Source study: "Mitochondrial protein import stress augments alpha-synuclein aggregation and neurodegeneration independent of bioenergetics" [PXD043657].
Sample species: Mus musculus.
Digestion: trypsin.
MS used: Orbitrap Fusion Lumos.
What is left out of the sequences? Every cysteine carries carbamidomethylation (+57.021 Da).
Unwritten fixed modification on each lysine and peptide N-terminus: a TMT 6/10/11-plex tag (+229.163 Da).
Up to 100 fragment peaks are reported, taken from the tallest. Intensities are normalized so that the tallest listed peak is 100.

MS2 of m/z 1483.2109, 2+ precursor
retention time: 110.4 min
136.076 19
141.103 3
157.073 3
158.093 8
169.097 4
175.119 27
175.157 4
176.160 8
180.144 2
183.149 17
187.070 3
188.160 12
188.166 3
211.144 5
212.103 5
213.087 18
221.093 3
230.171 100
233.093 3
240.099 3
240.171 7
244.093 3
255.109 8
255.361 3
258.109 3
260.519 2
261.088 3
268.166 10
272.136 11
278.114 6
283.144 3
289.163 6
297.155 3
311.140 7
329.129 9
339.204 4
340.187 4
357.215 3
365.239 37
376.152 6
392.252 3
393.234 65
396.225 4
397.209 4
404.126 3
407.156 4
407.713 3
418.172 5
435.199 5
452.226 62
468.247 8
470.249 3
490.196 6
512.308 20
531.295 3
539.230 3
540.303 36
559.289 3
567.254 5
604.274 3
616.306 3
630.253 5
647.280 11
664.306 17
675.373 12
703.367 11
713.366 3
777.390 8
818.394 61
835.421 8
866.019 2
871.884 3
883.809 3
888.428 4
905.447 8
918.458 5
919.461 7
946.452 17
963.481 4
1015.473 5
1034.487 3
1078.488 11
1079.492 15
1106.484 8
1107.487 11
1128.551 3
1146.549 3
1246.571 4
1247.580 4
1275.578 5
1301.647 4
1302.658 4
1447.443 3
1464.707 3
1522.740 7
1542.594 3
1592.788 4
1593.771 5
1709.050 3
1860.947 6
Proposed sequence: YFYDQCPAVAGYGPIEQLPDYNR - 99%
Mods: only the fixed ones
Calculated monoisotopic mass: 2964.3955 Da
Intensity explained: 80%
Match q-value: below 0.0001
Protein match: Cytochrome b-c1 complex subunit 1, mitochondrial (Uqcrc1, Q9CZ13)
Residues: 448-470
Protein's organism: Mus musculus
Identified fragments:
mz,ion
136.08,immonium Y
141.10,internal PA-CO
158.09,y1-NH3
169.10,internal PA
175.12,y1
183.15,internal PI-CO
211.14,internal PI
213.09,internal PD
221.09,internal GY
230.17,intact tag
240.10,internal EQ-H2O
244.09,internal DQ
258.11,internal EQ
268.17,internal PAV
272.14,y2-NH3
278.11,internal YN
283.14,internal FY-CO
289.16,y2
311.14,internal FY
329.13,internal CPA
339.20,internal QLP
340.19,internal PIE
365.24,a1
376.15,internal PDY
393.23,b1
396.23,internal PAVAG
397.21,internal GPIE
404.13,internal DQC
407.16,internal YDQ
435.20,y3-NH3
452.23,y3
468.25,internal PIEQ
490.20,internal PDYN
512.31,a2
540.30,b2
559.29,internal PAVAGY
567.25,y4
647.28,y5-NH3
664.31,y5
675.37,a3
703.37,b3
777.39,y6
818.39,b4
888.43,y7-NH3
905.45,y7
918.46,a5
946.45,b5
1034.49,y8
1078.49,a6
1079.49,a6+i
1106.48,b6
1301.65,y11
1302.66,y11+i
1464.71,y12
1592.79,y14